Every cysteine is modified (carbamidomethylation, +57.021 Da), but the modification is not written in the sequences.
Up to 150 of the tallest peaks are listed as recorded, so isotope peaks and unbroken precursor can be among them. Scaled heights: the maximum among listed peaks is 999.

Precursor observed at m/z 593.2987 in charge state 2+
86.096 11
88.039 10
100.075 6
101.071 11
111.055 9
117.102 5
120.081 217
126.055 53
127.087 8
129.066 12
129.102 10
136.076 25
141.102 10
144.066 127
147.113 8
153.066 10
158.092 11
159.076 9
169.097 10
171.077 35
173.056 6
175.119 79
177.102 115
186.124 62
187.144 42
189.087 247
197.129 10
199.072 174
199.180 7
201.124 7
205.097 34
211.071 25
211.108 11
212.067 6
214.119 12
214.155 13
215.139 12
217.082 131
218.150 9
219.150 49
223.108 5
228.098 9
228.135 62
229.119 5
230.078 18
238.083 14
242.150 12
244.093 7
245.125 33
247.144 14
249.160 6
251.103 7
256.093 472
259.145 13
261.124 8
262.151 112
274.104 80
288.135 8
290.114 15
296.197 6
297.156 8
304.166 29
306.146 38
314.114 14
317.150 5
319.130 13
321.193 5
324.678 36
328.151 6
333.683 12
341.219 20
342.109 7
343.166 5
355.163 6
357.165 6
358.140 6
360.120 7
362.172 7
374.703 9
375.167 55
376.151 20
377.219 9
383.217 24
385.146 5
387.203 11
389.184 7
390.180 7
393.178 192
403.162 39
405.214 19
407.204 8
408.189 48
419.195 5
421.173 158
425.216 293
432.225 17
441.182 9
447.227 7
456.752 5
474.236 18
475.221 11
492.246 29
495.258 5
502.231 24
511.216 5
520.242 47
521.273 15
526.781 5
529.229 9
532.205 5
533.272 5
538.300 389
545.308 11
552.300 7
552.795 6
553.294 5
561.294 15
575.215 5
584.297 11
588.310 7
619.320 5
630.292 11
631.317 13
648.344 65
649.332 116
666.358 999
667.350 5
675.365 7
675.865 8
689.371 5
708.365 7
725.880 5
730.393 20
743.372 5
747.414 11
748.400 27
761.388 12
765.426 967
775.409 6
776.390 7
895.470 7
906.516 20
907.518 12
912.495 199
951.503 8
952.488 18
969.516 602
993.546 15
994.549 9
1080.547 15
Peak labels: L/I immonium = 86.096, a1 = 88.039, Q immonium = 101.071, F immonium = 120.081, Y immonium = 136.076, y1-NH3 = 158.092, internal TG = 159.076, y1 = 175.119, internal GF-CO = 177.102, a2 = 189.087, b2-H2O = 199.072, internal GF = 205.097, internal QI-CO = 214.155, b2 = 217.082, internal FV-CO = 219.150, internal YS-CO = 223.108, internal VQ = 228.135, internal QI = 242.150, y2-NH3 = 245.125, internal FV = 247.144, internal YS = 251.103, b3-H2O = 256.093, y2 = 262.151, b3 = 274.104, internal TGF-H2O = 288.135, internal GFV = 304.166, internal TGF = 306.146, y5-H2O^2+ = 324.678, y5^2+ = 333.683, internal VQI = 341.219, y6-NH3^2+ = 374.703, y6^2+ = 383.217, a4 = 393.178, b4-H2O = 403.162, internal QIY = 405.214, y3-H2O = 407.204, y3-NH3 = 408.189, b4 = 421.173, y3 = 425.216, internal GFVQ = 432.225, y7^2+ = 456.752, a5 = 492.246, b5-H2O = 502.231, b5 = 520.242, y4-NH3 = 521.273, y9-H2O^2+ = 526.781, y4 = 538.300, prec-H2O^2+ = 584.297, b6-H2O = 630.292, y5-H2O = 648.344, y5-NH3 = 649.332, y5 = 666.358, b7-H2O = 743.372, y6-H2O = 747.414, y6-NH3 = 748.400, b7 = 761.388, y6 = 765.426, y7-NH3 = 895.470, y7 = 912.495, y8-H2O = 951.503, y8-NH3 = 952.488, y8 = 969.516
Ranking:
  DTGFVQIYSR (prob. 99%)
Chemical formula: C53H80N14O17
Error: +0.2 ppm
Bonds covered: 8 of 9
From protein: Lipocalin/cytosolic fatty-acid binding domain-containing protein (KIW84_020379, A0A9D4YAG4)
Position in protein: 234-243
Species: Pisum sativum
Measured neutral mass: 1184.583 Da
Order taken from the database: D1-T2

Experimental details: Material from Lathyrus oleraceus was analysed. The sample: material: chloroplast membrane fraction; extract: sucrose gradient membrane fraction, in-gel tryptic digest. The peptides result from digestion with trypsin. Tandem mass spectra were obtained on Orbitrap Eclipse.